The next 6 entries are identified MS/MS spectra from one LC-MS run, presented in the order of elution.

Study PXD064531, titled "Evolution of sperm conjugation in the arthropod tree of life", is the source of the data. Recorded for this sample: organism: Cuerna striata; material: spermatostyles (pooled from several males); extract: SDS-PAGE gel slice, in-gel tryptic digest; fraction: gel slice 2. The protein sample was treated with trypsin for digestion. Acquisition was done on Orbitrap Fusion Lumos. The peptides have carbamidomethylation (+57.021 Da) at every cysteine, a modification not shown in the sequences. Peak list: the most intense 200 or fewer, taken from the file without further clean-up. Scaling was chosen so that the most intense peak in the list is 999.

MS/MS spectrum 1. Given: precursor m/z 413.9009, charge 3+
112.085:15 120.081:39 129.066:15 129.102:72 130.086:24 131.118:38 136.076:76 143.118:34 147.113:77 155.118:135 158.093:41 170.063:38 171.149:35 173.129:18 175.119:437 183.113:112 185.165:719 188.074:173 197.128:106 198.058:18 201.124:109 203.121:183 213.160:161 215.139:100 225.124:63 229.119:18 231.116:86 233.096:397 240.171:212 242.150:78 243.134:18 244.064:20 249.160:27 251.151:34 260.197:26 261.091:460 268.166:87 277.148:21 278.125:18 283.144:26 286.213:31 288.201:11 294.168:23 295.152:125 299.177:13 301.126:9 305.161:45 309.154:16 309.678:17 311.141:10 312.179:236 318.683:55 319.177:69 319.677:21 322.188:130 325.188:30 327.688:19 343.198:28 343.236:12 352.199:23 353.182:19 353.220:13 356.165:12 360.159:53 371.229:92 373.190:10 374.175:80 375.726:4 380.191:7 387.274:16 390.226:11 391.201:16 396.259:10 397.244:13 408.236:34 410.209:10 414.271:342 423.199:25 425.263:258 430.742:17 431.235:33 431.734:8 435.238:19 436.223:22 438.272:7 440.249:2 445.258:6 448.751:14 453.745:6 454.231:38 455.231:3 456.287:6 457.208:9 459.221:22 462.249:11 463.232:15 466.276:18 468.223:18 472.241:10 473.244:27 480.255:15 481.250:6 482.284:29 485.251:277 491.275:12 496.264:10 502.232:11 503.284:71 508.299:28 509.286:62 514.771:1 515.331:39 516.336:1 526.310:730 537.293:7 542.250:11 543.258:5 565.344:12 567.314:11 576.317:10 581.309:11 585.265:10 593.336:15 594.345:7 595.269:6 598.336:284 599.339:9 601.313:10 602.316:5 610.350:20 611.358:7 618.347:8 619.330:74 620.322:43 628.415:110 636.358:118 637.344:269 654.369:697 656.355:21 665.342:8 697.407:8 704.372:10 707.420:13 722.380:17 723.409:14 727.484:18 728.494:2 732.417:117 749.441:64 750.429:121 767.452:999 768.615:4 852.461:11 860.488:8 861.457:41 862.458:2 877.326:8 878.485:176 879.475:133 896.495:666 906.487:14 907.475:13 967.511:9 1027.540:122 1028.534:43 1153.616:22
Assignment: LVMELQTLHR
Estimated confidence: 99%
Not ruled out: nothing close
Formula: C54H94N16O15S | Mass error: +0.3 ppm | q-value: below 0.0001 | Source protein: Cilia- and flagella-associated protein 58 central coiled coil domain-containing protein (g.34947, A0A1B6ES40) | Residues: 376-385 | Residues the ladder does not order: L1-V2
Interpreted peaks: y6 767.452, y4 526.310, a2 185.165, y5 654.369, y7 896.495, internal ME 261.091, y1 175.119, internal ME-CO 233.096, y5-NH3 637.344, y3 425.263, y2 312.179, internal VM-CO 203.121, y7-H2O 878.485, b2 213.160, y7-NH3 879.475, y2-NH3 295.152, y8 1027.540, y6-NH3 750.429, y5-H2O 636.358, internal TL-H2O 197.128, internal TL 215.139, internal VM 231.116, internal MEL 374.175, internal LQ 242.150, y5-NH3++ 319.177, y6-H2O 749.441, internal EL-H2O 225.124, y4-NH3 509.286, y5-H2O++ 318.683, internal VME 360.159, y1-NH3 158.093, internal LH 251.151, y3-NH3 408.236, internal LQT-H2O 325.188, y4-H2O 508.299, internal LQT 343.198, b4 473.244, internal TLH 352.199, y2-H2O 294.168, y5-NH3++ M+1 319.677, y5++ 327.688, internal EL 243.134, internal QTLH 480.255, y7++ 448.751, internal MEL-H2O 356.165, internal MELQ 502.232, internal ELQT 472.241

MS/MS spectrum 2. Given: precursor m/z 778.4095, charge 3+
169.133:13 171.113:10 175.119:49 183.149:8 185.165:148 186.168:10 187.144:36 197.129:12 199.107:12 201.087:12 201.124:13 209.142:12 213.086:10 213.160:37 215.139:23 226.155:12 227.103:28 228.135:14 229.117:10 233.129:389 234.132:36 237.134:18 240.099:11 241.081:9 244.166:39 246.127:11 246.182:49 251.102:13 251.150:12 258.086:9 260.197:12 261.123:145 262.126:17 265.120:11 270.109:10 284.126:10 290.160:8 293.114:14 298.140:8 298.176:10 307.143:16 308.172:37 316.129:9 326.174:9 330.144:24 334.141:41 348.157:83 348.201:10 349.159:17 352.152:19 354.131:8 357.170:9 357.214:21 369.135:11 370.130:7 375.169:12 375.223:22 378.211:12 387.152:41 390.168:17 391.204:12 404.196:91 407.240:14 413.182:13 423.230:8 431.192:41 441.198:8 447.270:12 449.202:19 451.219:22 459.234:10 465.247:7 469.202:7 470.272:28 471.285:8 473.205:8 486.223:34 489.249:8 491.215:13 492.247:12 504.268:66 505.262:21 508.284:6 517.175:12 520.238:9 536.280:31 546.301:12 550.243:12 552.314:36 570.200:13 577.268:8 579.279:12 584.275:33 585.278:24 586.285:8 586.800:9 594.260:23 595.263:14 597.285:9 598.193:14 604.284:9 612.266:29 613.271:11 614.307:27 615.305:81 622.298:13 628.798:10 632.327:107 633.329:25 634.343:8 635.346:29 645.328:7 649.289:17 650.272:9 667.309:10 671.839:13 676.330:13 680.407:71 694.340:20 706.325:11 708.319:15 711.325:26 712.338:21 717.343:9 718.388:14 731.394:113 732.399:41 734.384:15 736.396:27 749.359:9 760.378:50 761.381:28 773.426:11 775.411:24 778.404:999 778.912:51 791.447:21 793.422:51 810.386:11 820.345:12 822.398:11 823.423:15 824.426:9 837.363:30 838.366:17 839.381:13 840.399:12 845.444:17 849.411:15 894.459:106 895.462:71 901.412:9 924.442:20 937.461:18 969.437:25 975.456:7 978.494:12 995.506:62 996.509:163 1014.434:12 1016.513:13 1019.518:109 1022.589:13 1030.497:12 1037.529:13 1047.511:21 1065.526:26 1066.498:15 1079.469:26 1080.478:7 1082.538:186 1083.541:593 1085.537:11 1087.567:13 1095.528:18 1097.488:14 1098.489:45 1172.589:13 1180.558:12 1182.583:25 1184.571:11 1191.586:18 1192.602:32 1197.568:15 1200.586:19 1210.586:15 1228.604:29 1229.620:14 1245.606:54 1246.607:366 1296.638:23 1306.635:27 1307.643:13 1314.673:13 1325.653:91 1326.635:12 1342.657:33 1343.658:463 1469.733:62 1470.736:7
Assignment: GIHVEVTGPEYETLQPIHVSK
Estimated confidence: 90%
Not ruled out: nothing close
Formula: C105H165N27O33 | Mass error: +0.2 ppm | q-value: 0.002 | Source protein: Electron transfer flavoprotein subunit beta (g.14212, A0A1B6F3Z7) | Residues: 84-104 | Residues the ladder does not order: G1-I2, P9-E10, T13-Q15, P16-I17, H18-K21
Interpreted peaks: prec+++ 778.404, b10 1019.518, y6 680.407, b8 793.422, b3 308.172, b5 536.280, b6 635.346, y4 470.272, b7 736.396, b11 1182.583, b8-H2O 775.411, y7-NH3 791.447, b7-H2O 718.388, b4 407.240, y9 1022.589, b20-NH3++ 1085.537, b2 171.113, b3-H2O 290.160, a5 508.284
Likely co-fragmented peptide: LVPYSTYVQEEVK (2+, m/z 777.91): b2 213.160, y2 246.182, y3 375.223, y4 504.268, y5 632.327, y6 731.394, y7 894.459, y8 995.506, y9 1082.538, y10 1245.606, y11 1342.657

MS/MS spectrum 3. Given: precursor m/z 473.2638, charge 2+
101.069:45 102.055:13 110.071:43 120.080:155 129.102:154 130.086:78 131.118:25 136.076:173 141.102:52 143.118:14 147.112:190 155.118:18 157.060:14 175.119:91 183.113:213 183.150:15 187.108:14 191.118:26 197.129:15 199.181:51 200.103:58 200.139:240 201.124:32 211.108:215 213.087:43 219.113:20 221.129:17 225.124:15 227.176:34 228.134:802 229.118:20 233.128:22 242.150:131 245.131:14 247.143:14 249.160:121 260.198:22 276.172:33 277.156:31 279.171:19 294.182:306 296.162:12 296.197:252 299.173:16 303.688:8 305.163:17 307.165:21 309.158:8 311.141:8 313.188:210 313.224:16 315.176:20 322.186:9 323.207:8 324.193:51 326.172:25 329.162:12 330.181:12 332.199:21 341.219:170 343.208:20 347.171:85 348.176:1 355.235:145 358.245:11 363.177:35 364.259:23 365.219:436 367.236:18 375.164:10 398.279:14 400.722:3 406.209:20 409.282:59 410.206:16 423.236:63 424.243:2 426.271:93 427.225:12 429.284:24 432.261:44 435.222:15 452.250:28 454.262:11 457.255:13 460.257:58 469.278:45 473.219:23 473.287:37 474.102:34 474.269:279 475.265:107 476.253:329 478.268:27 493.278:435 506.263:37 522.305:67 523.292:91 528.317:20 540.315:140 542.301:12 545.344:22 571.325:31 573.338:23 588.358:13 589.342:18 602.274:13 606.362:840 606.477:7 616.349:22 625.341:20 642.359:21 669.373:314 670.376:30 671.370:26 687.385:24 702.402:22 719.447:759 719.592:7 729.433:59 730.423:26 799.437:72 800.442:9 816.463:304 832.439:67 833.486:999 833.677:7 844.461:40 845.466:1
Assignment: LYFVTFR
Estimated confidence: 90%
Not ruled out: nothing close
Formula: C48H68N10O10 | Mass error: +1.1 ppm | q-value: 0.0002 | Source protein: protein-tyrosine-phosphatase (g.37799, A0A1B6FLS9) | Residues: 47-53 | Residues the ladder does not order: none
Interpreted peaks: y5 669.373, imm Y 136.076, imm F 120.080, a2 249.160, b4 523.292, y1 175.119, y4 522.305, y6 832.439, y3 423.236, b2 277.156, y5 M+1 670.376, b3-H2O 406.209, y2-NH3 305.163, y2 322.186

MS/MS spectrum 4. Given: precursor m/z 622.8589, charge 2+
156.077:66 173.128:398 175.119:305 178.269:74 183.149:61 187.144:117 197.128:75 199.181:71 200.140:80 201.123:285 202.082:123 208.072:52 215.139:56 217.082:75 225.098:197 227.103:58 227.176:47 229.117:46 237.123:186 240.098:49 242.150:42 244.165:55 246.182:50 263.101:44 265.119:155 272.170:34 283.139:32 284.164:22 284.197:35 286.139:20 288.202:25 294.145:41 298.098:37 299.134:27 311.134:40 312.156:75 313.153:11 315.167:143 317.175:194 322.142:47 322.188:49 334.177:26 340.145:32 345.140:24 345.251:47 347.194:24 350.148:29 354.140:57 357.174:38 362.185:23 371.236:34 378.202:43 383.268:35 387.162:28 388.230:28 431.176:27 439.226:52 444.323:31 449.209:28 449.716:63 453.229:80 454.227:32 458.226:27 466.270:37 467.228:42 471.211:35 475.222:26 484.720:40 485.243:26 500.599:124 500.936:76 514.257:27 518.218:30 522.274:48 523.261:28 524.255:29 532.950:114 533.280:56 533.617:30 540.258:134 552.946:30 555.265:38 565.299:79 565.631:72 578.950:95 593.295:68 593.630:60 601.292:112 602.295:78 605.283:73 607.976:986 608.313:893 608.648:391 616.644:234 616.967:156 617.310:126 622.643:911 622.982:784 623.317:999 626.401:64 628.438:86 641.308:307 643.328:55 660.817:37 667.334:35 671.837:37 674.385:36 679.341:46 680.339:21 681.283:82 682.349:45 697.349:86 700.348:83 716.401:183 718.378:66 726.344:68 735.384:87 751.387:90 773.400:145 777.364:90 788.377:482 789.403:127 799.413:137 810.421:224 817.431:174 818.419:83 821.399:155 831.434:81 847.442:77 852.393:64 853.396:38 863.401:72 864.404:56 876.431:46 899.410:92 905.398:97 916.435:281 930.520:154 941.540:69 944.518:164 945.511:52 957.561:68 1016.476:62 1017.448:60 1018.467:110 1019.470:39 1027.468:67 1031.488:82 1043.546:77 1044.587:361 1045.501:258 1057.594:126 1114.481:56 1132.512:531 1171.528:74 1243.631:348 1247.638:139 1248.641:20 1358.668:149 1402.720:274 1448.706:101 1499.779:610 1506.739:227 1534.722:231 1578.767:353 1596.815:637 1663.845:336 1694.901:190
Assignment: SLSDDVALVVVK
Estimated confidence: 90%
Not ruled out: nothing close
Formula: C55H97N13O19 | Mass error: +0.7 ppm | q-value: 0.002 | Source protein: Cilia- and flagella-associated protein 69 ARM repeats domain-containing protein (g.13508, A0A1B6FEC5) | Residues: 431-442 | Residues the ladder does not order: S1-L2, A7-L8, V11-K12
Interpreted peaks: a2 173.128, y10 1044.587, b2 201.123, y6 628.438, y9 957.561, y2 246.182, y3 345.251, y4 444.323, b5 518.218

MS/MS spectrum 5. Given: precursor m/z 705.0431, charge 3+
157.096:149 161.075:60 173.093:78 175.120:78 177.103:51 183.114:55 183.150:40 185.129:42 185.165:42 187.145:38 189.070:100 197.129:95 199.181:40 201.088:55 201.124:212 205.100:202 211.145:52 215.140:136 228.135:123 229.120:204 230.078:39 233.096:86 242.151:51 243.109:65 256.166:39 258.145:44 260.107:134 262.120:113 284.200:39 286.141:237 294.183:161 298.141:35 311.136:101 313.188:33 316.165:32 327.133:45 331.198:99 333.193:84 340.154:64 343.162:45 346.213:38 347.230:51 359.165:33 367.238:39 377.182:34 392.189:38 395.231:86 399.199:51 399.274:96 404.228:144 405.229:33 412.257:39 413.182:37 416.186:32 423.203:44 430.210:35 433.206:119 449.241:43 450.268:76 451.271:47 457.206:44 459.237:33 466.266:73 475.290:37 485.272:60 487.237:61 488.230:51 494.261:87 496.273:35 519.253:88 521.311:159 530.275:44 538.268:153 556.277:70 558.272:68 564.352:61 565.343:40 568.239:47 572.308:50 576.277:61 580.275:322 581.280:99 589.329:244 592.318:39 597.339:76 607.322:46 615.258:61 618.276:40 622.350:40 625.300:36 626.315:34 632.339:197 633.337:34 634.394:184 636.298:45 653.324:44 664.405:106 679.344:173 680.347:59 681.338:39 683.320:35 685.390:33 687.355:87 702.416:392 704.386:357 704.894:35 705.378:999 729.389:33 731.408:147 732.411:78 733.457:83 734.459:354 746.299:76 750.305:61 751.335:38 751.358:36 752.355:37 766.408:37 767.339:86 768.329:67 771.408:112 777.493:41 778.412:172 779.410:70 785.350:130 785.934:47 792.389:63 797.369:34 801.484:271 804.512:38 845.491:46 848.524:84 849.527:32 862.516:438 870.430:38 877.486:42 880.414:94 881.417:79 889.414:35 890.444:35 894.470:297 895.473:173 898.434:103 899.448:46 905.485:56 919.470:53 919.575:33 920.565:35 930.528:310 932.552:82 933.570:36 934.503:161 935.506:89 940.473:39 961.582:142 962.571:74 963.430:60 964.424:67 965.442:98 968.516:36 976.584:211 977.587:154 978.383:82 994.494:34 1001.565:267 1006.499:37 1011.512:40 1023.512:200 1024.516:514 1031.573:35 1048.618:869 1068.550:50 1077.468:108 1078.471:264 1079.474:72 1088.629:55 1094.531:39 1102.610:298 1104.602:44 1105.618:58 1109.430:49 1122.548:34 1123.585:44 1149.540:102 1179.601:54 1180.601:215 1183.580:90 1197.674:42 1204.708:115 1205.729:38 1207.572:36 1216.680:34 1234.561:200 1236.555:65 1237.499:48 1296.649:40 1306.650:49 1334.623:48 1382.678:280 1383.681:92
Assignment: EAQNLNDLLTAEVLNQSIK
Estimated confidence: 99%
Not ruled out: nothing close
Formula: C90H153N25O33 | Mass error: +0.6 ppm | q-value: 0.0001 | Source protein: Cilia- and flagella-associated protein 263 (g.17881, A0A1B6ELY9) | Residues: 104-122 | Residues the ladder does not order: E1-A2, Q3-L5, N6-D7, S17-K19
Interpreted peaks: y6 702.416, y8 930.528, y10 1102.610, y7 801.484, y9 1001.565, y5 589.329, b5-H2O 538.268, b7 785.350, b8 898.434, b3-H2O 311.136, b8-H2O 880.414, b7-H2O 767.339, b8-H2O M+1 881.417, a2 173.093, b5 556.277, b7-NH3 768.329, b2 201.088, y3 347.230, y5-NH3 572.308, internal LND 343.162, internal NLND 457.206, y11-H2O 1197.674, b9 1011.512, a8 870.430, y4 475.290, b9-NH3 994.494, y6-NH3 685.390
Likely co-fragmented peptide: GFGVSVQGIIIYR (2+, m/z 704.90): y1 175.120, b3 262.120, y3 451.271, y4 564.352, y6 734.459, y7 862.516, y8 961.582, y9 1048.618, y11 1204.708

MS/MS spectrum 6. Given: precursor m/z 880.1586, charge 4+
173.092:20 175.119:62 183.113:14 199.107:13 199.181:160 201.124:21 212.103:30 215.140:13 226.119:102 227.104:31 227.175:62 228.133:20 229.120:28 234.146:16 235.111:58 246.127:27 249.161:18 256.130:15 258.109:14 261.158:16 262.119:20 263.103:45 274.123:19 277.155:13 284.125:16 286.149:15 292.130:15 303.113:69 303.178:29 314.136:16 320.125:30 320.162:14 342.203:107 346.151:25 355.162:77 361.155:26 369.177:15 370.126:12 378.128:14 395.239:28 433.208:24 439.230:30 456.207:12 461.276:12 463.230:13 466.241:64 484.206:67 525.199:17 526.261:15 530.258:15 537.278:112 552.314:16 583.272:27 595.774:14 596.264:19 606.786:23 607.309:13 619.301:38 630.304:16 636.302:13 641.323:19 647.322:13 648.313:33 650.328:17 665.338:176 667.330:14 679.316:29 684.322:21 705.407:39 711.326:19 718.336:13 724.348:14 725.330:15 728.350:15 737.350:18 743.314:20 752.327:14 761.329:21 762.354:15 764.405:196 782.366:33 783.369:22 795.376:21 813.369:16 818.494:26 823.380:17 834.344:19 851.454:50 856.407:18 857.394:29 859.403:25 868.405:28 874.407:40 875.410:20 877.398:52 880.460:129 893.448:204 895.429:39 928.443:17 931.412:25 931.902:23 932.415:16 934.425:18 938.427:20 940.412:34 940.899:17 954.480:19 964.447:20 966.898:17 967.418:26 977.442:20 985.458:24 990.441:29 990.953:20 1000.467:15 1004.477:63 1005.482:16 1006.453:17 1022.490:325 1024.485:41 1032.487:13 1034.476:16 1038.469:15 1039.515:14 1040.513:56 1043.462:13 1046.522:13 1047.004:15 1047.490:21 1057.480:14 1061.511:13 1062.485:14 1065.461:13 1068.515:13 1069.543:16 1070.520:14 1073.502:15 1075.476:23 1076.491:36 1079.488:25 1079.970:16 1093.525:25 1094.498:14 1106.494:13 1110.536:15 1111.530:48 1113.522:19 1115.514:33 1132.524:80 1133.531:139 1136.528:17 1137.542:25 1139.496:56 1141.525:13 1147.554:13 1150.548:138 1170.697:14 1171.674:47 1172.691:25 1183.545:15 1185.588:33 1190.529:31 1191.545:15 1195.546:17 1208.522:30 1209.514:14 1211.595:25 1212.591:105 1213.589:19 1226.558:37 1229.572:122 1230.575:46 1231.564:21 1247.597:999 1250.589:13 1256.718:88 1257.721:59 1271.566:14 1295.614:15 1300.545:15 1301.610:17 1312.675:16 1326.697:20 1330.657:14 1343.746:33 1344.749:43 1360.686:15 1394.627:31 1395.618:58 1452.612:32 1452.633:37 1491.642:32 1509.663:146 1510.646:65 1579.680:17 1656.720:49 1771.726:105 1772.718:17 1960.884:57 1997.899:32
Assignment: LIDFGPESPHAHTAFDFDCLPQEEVQAYQR
Estimated confidence: 99%
Not ruled out: nothing close
Formula: C157H225N41O50S | Mass error: +0.2 ppm | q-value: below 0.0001 | Residues the ladder does not order: F4-H10, A11-D16, F17-D18
Interpreted peaks: y10 1247.597, y8 1022.490, y7 893.448, y6 764.405, y5 665.338, a2 199.181, y9-NH3 1133.531, y9 1150.548, y4 537.278, b3 342.203, internal PQ 226.119, internal PQE 355.162, internal PQEE 484.206, y3 466.241, y8-H2O 1004.477, b2 227.175, y1 175.119, internal DF 263.103, y15-H2O++ 940.412, y5-NH3 648.313, b18 1997.899, internal PE 227.104, internal DFG 320.125, y2 303.178, b18-H2O++ 990.441, internal ID 229.120, b16++ 868.405, internal PQEEV 583.272, internal CL-CO 246.127, b10 1093.525, internal IDFG 433.208, internal ID-CO 201.124, internal VQ 228.133, internal CL 274.123, internal PQEEVQ 711.326, internal FDFD 525.199, y15-NH3++ 940.899, internal PES 314.136, y8-H2O M+1 1005.482, internal GPE 284.125, y11 1360.686, y2-NH3 286.149, internal YQ 292.130, b14-H2O++ 728.350, internal QE 258.109, internal DFD 378.128, internal PE-CO 199.107
Likely co-fragmented peptide: TAFNLTASGIYTQNEK (2+, m/z 879.44): b2 173.092, b3 320.162, y5 619.301, y6 782.366, y10 1110.536, y11 1211.595